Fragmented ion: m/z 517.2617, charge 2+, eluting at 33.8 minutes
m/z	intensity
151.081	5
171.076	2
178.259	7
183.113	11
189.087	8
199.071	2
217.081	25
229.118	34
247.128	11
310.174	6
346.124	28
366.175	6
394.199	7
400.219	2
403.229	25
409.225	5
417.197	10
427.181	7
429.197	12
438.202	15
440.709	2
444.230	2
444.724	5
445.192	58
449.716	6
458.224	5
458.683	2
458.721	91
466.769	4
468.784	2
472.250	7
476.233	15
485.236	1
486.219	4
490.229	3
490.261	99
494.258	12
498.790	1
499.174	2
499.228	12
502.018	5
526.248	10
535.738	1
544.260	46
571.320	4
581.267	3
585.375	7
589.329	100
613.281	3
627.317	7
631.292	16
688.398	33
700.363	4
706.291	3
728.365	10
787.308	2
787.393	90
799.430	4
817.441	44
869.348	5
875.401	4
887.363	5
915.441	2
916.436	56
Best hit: SEEVVSREV
ID confidence: 0.99
Modified residues: none
Molecular formula: C42H72N12O18
Monoisotopic mass: 1032.5088 Da
Precursor error: +0.1 ppm
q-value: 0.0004
Protein match: Prelamin-A/C (LMNA, P02545)
Species: Homo sapiens
Observed mass: 1032.509 Da
Order not shown by the fragments: S1-E2
Explained peaks:
  189.087 a2
  199.071 b2-H2O
  217.081 b2
  229.118 y2-H2O
  247.128 y2
  346.124 b3
  394.199 b7^2+
  400.219 y7-H2O^2+
  403.229 y3
  409.225 y7^2+
  417.197 a4
  427.181 b4-H2O
  445.192 b4
  449.716 b8-H2O^2+
  458.721 b8^2+
  472.250 y4-H2O
  490.261 y4
  526.248 b5-H2O
  544.260 b5
  571.320 y5-H2O
  589.329 y5
  613.281 b6-H2O
  631.292 b6
  688.398 y6
  787.393 b7
  799.430 y7-H2O
  817.441 y7
  916.436 b8

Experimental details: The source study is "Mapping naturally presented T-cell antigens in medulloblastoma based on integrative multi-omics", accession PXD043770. This sample is of Homo sapiens origin. No protease was added before measurement. Fragmentation was carried out by CID, with Orbitrap Fusion Lumos as the instrument.